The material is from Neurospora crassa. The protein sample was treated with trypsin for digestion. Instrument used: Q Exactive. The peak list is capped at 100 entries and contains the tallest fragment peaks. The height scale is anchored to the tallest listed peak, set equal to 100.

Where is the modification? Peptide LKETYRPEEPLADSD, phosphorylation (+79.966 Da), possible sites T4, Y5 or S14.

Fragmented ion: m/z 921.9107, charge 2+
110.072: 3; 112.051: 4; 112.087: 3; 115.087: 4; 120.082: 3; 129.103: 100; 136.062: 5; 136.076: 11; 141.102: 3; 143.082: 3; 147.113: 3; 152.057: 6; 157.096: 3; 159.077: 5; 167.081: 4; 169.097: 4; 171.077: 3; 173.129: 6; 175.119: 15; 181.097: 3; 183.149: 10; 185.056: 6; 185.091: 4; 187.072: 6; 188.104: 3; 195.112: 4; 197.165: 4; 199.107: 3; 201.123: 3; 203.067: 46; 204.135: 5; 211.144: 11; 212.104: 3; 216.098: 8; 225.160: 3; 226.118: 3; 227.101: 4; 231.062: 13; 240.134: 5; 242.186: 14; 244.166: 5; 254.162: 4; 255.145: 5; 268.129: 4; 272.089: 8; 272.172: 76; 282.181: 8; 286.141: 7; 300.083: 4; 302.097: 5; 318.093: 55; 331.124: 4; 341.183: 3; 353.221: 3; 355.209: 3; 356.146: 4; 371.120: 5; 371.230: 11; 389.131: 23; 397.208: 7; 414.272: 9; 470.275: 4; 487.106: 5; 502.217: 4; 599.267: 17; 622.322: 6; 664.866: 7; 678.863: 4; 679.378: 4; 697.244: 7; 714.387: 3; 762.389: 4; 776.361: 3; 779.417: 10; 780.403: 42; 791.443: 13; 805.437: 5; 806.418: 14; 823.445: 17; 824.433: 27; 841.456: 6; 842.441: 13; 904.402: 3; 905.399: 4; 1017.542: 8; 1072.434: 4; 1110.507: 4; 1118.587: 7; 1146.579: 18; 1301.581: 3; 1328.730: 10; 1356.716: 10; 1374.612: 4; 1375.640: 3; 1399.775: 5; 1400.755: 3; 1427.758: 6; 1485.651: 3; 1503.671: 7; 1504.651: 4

Answer: S14 (LKETYRPEEPLADS[+79.9663]D). b6 at 791.443, b9 at 1146.579 and b11 at 1356.716 can be matched with the modification on S14, but not with it on Y5. S14, not T4, is consistent with b6 at 791.443, b9 at 1146.579 and b11 at 1356.716.

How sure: 0.98
Identified fragments: 318.093 y3-H3PO4; 203.067 y2-H3PO4; 389.131 y4-H3PO4; 1146.579 b9; 599.267 y6-H3PO4; 806.418 b14-H3PO4++; 242.186 b2; 791.443 b6; 136.076 imm Y; 371.230 b3; 1328.730 a11; 1356.716 b11; 1017.542 b8; 282.181 int. PLA; 1118.587 a9; 1503.671 y13-H3PO4; 397.208 int. PLAD; 697.244 y6; 1427.758 b12; 622.322 b10++; 487.106 y4; 1374.612 y12-H3PO4; 356.146 int. PEE; 678.863 b11++; 1110.507 y10-H3PO4; 502.217 y5-H3PO4; 714.387 b12++; 353.221 b3-H2O; 225.160 b2-NH3; 112.087 imm R-NH3